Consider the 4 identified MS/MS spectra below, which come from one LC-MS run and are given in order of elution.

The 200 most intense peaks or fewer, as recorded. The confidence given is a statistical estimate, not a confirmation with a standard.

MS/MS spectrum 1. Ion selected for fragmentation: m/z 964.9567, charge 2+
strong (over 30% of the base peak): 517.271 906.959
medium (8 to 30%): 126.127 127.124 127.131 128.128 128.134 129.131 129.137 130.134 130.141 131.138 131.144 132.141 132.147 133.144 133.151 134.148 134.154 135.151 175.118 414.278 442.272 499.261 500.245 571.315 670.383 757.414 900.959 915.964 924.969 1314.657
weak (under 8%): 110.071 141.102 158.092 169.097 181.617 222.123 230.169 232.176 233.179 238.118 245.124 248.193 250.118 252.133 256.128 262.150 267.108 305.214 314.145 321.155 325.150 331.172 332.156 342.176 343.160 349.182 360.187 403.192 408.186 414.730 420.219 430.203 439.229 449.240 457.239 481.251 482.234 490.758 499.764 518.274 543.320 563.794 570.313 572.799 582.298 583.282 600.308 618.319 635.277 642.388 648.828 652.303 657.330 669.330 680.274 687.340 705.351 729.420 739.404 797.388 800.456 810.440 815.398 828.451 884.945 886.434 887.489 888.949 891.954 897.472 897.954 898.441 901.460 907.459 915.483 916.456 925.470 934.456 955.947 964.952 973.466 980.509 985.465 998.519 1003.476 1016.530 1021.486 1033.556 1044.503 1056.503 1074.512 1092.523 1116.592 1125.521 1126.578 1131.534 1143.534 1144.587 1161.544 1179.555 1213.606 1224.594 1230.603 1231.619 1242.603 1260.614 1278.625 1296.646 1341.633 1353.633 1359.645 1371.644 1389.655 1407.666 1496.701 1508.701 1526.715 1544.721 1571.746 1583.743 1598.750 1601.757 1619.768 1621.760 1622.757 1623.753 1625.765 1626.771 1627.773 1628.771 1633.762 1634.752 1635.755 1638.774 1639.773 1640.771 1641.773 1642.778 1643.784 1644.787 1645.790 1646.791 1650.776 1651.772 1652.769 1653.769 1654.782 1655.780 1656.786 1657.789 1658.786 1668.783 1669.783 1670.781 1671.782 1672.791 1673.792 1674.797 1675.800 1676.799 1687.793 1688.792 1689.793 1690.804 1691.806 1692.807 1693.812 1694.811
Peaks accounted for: 517.271 [y5] | 571.315 [b2] | 915.964 [precursor-98^2] | 442.272 [b1] | 128.134 [tag reporter] | 127.131 [tag reporter] | 670.383 [b3] | 129.131 [tag reporter] | 127.124 [tag reporter] | 414.278 [a1] | 126.127 [tag reporter] | 133.144 [tag reporter] | 128.128 [tag reporter] | 132.147 [tag reporter] | 131.144 [tag reporter] | 133.151 [tag reporter] | 134.154 [tag reporter] | 1314.657 [b10-98] | 135.151 [tag reporter] | 132.141 [tag reporter] | 130.141 [tag reporter] | 130.134 [tag reporter] | 134.148 [tag reporter] | 499.261 [y5-18] | 131.138 [tag reporter] | 175.118 [y1] | 757.414 [b4] | 500.245 [y5-17] | 129.137 [tag reporter] | 828.451 [b5] | 600.308 [y6-98] | 349.182 [y3] | 305.214 [cleaved tag] | 1144.587 [b8] | 1389.655 [y14-98] | 1161.544 [y12-98] | 1260.614 [y13-98] | 262.150 [y2] | 642.388 [a3] | 543.320 [a2] | 915.483 [b6] | 964.952 [precursor^2] | 998.519 [b7-18] | 739.404 [b4-18] | 1126.578 [b8-18] | 332.156 [y3-17] | 518.274 [y5+i] | 810.440 [b5-18] | 256.128 [PAS internal] | 687.340 [y7-98] | 897.472 [b6-18] | 1016.530 [b7] | 1003.476 [y10-98] | 1074.512 [y11-98] | 158.092 [y1-17] | 1213.606 [b9-18] | 245.124 [y2-17] | 169.097 [PA internal] | 420.219 [y4] | 331.172 [y3-18] | 955.947 [precursor-18^2] | 800.456 [a5] | 1116.592 [a8] | 110.071 [immonium H] | 343.160 [PASS internal] | 680.274 [y6-18] | 729.420 [a4] | 887.489 [a6] | 572.799 [b8^2] | 141.102 [PA-28 internal] | 403.192 [y4-17] | 238.118 [PAS-18 internal] | 563.794 [b8-18^2] | 815.398 [y8-98]
ID: [TMTpro]-HEVSASTQST[Phospho]PASSR (near certain)
Modified residues: a TMTpro tag on the N-terminus and phosphorylation on T10
Calculated monoisotopic mass: 1927.8961 Da
Bond coverage: 13 of 14
Protein: Spectrin beta chain, non-erythrocytic 1 (SPTBN1, Q01082)

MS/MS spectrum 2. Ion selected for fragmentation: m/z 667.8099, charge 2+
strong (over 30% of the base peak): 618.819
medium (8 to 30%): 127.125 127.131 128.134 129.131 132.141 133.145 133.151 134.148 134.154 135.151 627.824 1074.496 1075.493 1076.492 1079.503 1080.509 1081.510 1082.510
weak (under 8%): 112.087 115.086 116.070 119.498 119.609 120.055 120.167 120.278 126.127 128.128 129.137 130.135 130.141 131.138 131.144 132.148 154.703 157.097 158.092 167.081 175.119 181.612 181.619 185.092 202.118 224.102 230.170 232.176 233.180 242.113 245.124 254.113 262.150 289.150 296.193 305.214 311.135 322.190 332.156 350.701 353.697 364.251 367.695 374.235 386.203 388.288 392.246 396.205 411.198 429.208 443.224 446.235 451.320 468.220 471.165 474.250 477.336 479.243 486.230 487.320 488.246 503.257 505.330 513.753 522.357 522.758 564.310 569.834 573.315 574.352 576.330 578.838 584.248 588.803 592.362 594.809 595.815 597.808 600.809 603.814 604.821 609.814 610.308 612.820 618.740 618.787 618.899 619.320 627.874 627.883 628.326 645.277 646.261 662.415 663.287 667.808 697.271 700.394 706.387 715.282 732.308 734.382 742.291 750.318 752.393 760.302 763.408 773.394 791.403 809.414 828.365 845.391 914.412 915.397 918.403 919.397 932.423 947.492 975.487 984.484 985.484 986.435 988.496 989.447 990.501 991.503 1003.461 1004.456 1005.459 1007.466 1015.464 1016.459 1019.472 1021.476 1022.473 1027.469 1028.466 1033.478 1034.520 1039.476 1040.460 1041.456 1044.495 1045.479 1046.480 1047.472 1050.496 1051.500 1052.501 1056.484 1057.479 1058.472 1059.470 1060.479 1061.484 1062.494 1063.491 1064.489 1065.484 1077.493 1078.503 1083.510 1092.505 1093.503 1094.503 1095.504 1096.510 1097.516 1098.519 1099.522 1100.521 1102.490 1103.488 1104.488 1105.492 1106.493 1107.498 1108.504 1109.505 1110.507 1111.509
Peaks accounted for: 618.819 [precursor-98^2] | 129.131 [tag reporter] | 133.151 [tag reporter] | 134.154 [tag reporter] | 128.134 [tag reporter] | 134.148 [tag reporter] | 132.141 [tag reporter] | 135.151 [tag reporter] | 133.145 [tag reporter] | 127.131 [tag reporter] | 127.125 [tag reporter] | 128.128 [tag reporter] | 791.403 [b5-98] | 132.148 [tag reporter] | 126.127 [tag reporter] | 130.141 [tag reporter] | 131.138 [tag reporter] | 131.144 [tag reporter] | 130.135 [tag reporter] | 129.137 [tag reporter] | 175.119 [y1] | 663.287 [y6] | 392.246 [b1] | 503.257 [y5] | 734.382 [b4-98] | 446.235 [y4] | 574.352 [b3-98] | 845.391 [y8-98] | 732.308 [y7-98] | 429.208 [y4-17] | 619.320 [precursor-98^2+i] | 486.230 [y5-17] | 505.330 [b2] | 158.092 [y1-17] | 305.214 [cleaved tag] | 245.124 [y2-17] | 262.150 [y2] | 975.487 [b7-98] | 667.808 [precursor^2] | 157.097 [PS-28 internal] | 646.261 [y6-17] | 364.251 [a1] | 477.336 [a2] | 185.092 [PS internal] | 986.435 [b6] | 224.102 [GPS-18 internal] | 167.081 [PS-18 internal] | 112.087 [immonium R-17] | 487.320 [b2-18] | 332.156 [y3-17] | 242.113 [GPS internal] | 645.277 [y6-18]
ID: [TMTpro]-SIS[Phospho]C[Carbamidomethyl]GPSSR (near certain)
Modified residues: a TMTpro tag on the N-terminus, phosphorylation on S3 and carbamidomethylation on C4
Calculated monoisotopic mass: 1333.6022 Da
Bond coverage: 8 of 8

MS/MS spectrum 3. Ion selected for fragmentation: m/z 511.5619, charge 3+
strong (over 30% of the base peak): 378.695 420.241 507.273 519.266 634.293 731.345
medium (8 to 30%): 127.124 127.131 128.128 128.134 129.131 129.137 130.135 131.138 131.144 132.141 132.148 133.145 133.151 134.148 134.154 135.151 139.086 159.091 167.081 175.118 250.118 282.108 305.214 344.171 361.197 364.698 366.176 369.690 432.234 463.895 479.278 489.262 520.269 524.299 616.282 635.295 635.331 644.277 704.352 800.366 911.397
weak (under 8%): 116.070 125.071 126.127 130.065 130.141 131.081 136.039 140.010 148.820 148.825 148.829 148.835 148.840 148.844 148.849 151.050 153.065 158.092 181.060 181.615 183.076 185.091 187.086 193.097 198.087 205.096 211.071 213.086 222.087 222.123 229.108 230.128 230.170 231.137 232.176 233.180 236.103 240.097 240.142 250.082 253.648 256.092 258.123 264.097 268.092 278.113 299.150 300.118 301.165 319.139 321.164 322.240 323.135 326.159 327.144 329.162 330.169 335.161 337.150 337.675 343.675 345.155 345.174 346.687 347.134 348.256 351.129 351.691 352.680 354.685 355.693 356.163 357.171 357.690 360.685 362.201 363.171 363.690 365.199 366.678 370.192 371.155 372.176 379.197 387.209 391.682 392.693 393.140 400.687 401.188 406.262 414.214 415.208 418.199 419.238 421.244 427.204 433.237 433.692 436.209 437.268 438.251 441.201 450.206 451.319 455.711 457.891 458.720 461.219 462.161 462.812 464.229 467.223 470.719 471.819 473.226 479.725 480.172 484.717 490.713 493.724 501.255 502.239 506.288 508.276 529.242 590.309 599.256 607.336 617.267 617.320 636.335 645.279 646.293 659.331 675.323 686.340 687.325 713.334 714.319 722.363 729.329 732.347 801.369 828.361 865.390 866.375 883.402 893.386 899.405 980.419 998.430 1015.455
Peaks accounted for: 519.266 [y4] | 634.293 [y5] | 420.241 [b1] | 507.273 [b2] | 731.345 [y6] | 175.118 [y1] | 361.197 [y2] | 432.234 [y3] | 159.091 [immonium W] | 635.331 [b3] | 344.171 [y2-17] | 366.176 [y6^2] | 479.278 [a2] | 704.352 [b4-98] | 489.262 [b2-18] | 616.282 [y5-18] | 134.148 [tag reporter] | 128.134 [tag reporter] | 132.141 [tag reporter] | 135.151 [tag reporter] | 133.145 [tag reporter] | 129.131 [tag reporter] | 134.154 [tag reporter] | 635.295 [y5+i] | 127.131 [tag reporter] | 131.144 [tag reporter] | 520.269 [y4+i] | 132.148 [tag reporter] | 129.137 [tag reporter] | 133.151 [tag reporter] | 127.124 [tag reporter] | 128.128 [tag reporter] | 131.138 [tag reporter] | 130.135 [tag reporter] | 800.366 [y7-98] | 305.214 [cleaved tag] | 130.141 [tag reporter] | 400.687 [y7-98^2] | 213.086 [PD internal] | 126.127 [tag reporter] | 158.092 [y1-17] | 327.144 [SAW-18 internal] | 258.123 [AW internal] | 713.334 [y6-18] | 617.267 [y5-17] | 732.347 [y6+i] | 502.239 [y4-17] | 501.255 [y4-18] | 185.091 [PD-28 internal] | 357.171 [y6-18^2] | 607.336 [a3] | 1015.455 [y9-98] | 421.244 [b1+i] | 617.320 [b3-18] | 415.208 [y3-17] | 300.118 [y7^3] | 230.128 [AW-28 internal] | 508.276 [b2+i] | 714.319 [y6-17] | 362.201 [y2+i] | 636.335 [b3+i] | 433.237 [y3+i] | 371.155 [PDSA internal] | 366.678 [y6^2+i] | 801.369 [y7-98+i] | 345.155 [SAW internal] | 401.188 [y7-98^2+i] | 345.174 [y2-17+i]
ID: [TMTpro]-DSQS[Phospho]PDSAWR (near certain)
Modified residues: a TMTpro tag on the N-terminus and phosphorylation on S4
Calculated monoisotopic mass: 1531.6629 Da
Bond coverage: 9 of 9

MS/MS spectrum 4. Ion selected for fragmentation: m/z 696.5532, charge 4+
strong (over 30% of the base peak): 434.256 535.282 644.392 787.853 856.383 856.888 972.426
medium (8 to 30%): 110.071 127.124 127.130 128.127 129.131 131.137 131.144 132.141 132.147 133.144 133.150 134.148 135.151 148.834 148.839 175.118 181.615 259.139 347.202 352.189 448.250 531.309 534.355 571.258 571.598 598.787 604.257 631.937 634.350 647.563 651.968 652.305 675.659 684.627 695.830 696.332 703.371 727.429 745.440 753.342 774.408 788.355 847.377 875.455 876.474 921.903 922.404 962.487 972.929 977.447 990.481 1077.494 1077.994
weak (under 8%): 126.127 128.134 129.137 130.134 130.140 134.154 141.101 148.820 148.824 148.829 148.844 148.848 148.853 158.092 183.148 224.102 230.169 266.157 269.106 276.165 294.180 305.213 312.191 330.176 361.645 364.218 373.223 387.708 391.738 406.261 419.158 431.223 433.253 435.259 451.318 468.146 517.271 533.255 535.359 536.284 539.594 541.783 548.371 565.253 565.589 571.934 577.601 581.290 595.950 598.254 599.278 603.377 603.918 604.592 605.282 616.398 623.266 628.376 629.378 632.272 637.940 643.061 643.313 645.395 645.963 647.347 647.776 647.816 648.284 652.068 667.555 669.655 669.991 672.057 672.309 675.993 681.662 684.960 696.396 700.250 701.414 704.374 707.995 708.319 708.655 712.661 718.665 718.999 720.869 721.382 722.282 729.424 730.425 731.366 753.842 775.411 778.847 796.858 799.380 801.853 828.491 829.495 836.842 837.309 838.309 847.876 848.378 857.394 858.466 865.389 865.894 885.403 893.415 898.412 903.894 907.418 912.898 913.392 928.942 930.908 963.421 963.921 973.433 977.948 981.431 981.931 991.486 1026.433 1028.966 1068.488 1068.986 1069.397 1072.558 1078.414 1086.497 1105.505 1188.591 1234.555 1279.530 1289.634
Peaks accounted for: 434.256 [b1] | 535.282 [y5] | 644.392 [b3] | 745.440 [b4] | 875.455 [y9-98] | 703.371 [y7-98] | 448.250 [y4] | 110.071 [immonium H] | 774.408 [y8-98] | 531.309 [b2] | 175.118 [y1] | 634.350 [y6] | 727.429 [b4-18] | 604.257 [b12^3] | 876.474 [b5] | 259.139 [y2-17] | 347.202 [y3] | 133.150 [tag reporter] | 132.141 [tag reporter] | 990.481 [y10-98] | 133.144 [tag reporter] | 134.148 [tag reporter] | 753.342 [y14-98^2] | 131.137 [tag reporter] | 127.130 [tag reporter] | 132.147 [tag reporter] | 129.131 [tag reporter] | 127.124 [tag reporter] | 135.151 [tag reporter] | 131.144 [tag reporter] | 352.189 [y7-98^2] | 128.127 [tag reporter] | 128.134 [tag reporter] | 536.284 [y5+i] | 130.140 [tag reporter] | 616.398 [a3] | 130.134 [tag reporter] | 134.154 [tag reporter] | 126.127 [tag reporter] | 406.261 [a1] | 435.259 [b1+i] | 129.137 [tag reporter] | 907.418 [b13-98^2] | 858.466 [b5-18] | 158.092 [y1-17] | 637.940 [b13^3] | 604.592 [b12^3+i] | 305.213 [cleaved tag] | 276.165 [y2] | 672.057 [precursor-98^4] | 753.842 [y14-98^2+i] | 517.271 [y5-18] | 312.191 [PLT internal] | 799.380 [b11-98^2] | 269.106 [MH internal] | 294.180 [PLT-18 internal] | 704.374 [y7-98+i] | 1105.505 [y11-98] | 836.842 [y15-98^2] | 775.411 [y8-98+i] | 1234.555 [y12-98] | 541.783 [b7-98^2] | 645.395 [b3+i] | 330.176 [y3-17] | 387.708 [y8-98^2] | 991.486 [y10-98+i] | 672.309 [precursor-98^4+i] | 1026.433 [b15-98^2] | 431.223 [y4-17]
ID: [TMTpro]-EPLTMHS[Phospho]DREDDTAS[Phospho]VSTATR (very likely)
Modified residues: a TMTpro tag on the N-terminus, phosphorylation on S7 and phosphorylation on S15
Calculated monoisotopic mass: 2782.1843 Da
Bond coverage: 13 of 20
Protein: Kin of IRRE-like protein 1 (KIRREL1, Q96J84)

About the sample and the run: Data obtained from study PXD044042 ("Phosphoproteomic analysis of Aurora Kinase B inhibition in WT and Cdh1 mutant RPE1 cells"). The sample is from Homo sapiens. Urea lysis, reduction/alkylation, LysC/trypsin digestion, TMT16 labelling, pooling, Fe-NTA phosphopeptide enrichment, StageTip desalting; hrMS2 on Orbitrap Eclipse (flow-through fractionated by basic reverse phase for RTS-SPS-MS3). Sample details: strain: RPE1; material: cells; tmt mix: wild type and Cdh1 mutant, barasertib and untreated. The protease here was trypsin. The fragmentation method was HCD, and the measurements were made on Orbitrap Eclipse.